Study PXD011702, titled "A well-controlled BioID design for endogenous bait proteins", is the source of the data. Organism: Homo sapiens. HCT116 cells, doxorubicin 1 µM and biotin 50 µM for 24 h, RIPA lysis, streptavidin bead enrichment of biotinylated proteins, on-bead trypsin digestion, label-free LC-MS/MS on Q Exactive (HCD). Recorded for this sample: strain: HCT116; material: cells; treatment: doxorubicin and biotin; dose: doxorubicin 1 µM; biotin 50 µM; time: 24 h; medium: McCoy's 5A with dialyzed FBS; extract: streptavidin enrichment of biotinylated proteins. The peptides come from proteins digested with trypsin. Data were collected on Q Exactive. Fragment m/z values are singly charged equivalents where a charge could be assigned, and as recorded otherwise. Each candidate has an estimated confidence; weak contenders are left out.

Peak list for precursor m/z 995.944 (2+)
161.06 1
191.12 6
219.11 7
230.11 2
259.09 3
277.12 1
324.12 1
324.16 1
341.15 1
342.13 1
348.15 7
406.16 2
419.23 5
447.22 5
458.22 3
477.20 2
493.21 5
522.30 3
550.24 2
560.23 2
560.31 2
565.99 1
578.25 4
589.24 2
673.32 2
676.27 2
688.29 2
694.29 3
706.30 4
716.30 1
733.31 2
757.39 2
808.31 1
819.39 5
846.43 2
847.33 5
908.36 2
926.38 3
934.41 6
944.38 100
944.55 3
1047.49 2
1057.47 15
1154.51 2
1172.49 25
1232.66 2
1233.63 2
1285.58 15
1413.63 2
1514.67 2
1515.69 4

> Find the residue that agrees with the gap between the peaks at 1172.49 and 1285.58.
With a residue mass of 113.08, leucine or isoleucine (L/I) matches the gap of 113.09.

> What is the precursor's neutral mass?
Applying (m/z − 1.00728) × 2 yields 1989.873 Da.

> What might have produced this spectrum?
  AFEETQIDIPGGGSHGGSTM | 99%

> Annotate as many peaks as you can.
a2 191.12; b2 219.11; int. TQ 230.11; int. EE 259.09; int. FE 277.12; b3 348.15; int. FEE 406.16; int. TQID 458.22; b4 477.20; int. PGGGSH 493.21; b5-H2O 560.23; b5 578.25; y6 589.24; y7 676.27; b6-H2O 688.29; b6 706.30; b7 819.39; y10 847.33; y11-H2O 926.38; b8 934.41; y11 944.38; b9 1047.49; y12 1057.47; y13 1172.49; y14 1285.58; y15 1413.63; y16 1514.67